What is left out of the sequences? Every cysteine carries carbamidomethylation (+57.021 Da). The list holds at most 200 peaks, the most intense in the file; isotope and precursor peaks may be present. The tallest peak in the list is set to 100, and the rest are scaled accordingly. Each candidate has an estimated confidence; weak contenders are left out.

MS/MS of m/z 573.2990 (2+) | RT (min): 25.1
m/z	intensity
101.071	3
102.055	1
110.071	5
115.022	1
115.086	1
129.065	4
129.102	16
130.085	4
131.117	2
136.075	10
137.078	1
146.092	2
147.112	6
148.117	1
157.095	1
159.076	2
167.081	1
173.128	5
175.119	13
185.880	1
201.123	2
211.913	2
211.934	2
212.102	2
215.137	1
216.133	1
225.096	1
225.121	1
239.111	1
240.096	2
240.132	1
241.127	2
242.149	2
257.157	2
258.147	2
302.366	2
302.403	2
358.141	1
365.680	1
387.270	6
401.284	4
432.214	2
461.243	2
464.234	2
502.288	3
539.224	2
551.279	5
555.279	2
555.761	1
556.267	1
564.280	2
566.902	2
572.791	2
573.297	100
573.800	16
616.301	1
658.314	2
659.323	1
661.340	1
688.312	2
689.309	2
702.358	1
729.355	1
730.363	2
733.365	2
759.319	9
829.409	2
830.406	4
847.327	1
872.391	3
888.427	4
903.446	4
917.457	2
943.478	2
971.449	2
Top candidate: TREQEDIVR (99%)
Calculated mass: 1144.5836 Da | Precursor mass error: -0.2 ppm | Intensity explained: 18% | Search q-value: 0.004 | Precursor neutral mass: 1144.583 Da
Marked peaks:
mz,ion
175.119,y1
387.270,y3
502.288,y4
888.427,y7
258.147,b2
759.319,b6
872.391,b7
971.449,b8
257.157,y2-17
240.132,b2-18
241.127,b2-17
943.478,a8
564.280,precursor-18(2+)
101.071,Imm-Q
102.055,Imm-E

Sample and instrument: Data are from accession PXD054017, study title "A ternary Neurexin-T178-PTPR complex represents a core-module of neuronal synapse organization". Organisms in this study: Mus musculus and Rattus norvegicus. Conditions of this sample: material: brain membrane fraction; treatment: none (input membranes); method: Q Exactive HF-X, HCD top25. Digest: trypsin. Fragment ions were generated by HCD.